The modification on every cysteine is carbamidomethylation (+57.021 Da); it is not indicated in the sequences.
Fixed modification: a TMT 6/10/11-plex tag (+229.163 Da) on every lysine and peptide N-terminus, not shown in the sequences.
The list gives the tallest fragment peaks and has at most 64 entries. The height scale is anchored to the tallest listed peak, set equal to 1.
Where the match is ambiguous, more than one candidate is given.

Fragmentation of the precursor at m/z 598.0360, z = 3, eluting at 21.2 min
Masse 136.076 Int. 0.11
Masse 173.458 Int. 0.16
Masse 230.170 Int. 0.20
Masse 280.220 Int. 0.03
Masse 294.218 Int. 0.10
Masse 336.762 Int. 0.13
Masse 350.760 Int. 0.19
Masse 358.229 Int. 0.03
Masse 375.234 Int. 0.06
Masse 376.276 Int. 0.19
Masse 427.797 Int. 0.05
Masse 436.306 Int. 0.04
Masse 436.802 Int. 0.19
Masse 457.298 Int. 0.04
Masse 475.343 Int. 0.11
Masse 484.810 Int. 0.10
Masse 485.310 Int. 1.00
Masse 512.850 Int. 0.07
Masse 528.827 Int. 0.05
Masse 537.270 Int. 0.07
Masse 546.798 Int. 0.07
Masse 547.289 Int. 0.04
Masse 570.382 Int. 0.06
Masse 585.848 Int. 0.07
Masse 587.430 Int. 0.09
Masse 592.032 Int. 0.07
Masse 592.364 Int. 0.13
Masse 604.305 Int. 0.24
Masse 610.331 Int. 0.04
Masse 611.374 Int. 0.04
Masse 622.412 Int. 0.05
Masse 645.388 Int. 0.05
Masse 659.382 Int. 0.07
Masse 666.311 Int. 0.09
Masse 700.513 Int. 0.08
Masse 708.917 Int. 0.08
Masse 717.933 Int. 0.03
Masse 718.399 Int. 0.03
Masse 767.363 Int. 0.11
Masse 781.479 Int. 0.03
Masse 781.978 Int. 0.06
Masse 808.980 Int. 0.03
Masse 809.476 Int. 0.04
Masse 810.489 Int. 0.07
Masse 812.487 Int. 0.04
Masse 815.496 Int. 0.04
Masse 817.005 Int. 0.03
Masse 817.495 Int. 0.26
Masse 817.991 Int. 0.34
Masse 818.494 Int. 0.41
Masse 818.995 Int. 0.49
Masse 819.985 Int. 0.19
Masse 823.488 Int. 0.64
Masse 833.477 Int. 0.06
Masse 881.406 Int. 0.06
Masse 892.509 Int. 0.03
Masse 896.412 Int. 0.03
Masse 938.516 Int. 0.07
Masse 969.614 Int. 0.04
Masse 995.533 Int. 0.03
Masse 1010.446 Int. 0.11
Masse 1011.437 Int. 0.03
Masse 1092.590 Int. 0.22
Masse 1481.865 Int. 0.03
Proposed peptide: KIPGN[Deamidated]SNFVK (prob. 0.99)
Modified residues: deamidation on N5
Matched intensity: 47%
Source protein: Glycerol kinase 2 (GK2, Q14410)
Residues: 129-138
Observed mass: 1791.086 Da
Order not fixed by the main ion series: none
What each peak is: 376.276 = y(1) +K, 475.343 = y(2) +V, 622.412 = y(3) +F, 823.488 = y(5) +SN, 938.516 = y(6) +N[Deamidated], 995.533 = y(7) +G, 1092.590 = y(8) +P, 546.798 = y(8)²⁺, 587.430 = b(1) +K, 294.218 = b(1)²⁺, 700.513 = b(2) +I, 350.760 = b(2)²⁺, 427.797 = b(4)²⁺ +PG, 969.614 = b(5) +N[Deamidated], 485.310 = b(5)²⁺, 528.827 = b(6)²⁺ +S, 585.848 = b(7)²⁺ +N, 659.382 = b(8)²⁺ +F, 708.917 = b(9)²⁺ +V, 592.032 = p-H2O³⁺, 592.364 = p-NH3³⁺, 230.170 = tag ion

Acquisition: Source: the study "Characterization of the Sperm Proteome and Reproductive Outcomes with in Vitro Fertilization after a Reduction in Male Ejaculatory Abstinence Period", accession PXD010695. The sample material stems from Homo sapiens. Conditions of this sample: material: sperm from semen; clinical group: normal. Enzyme: trypsin. Fragmentation by HCD; spectra measured on Orbitrap Fusion.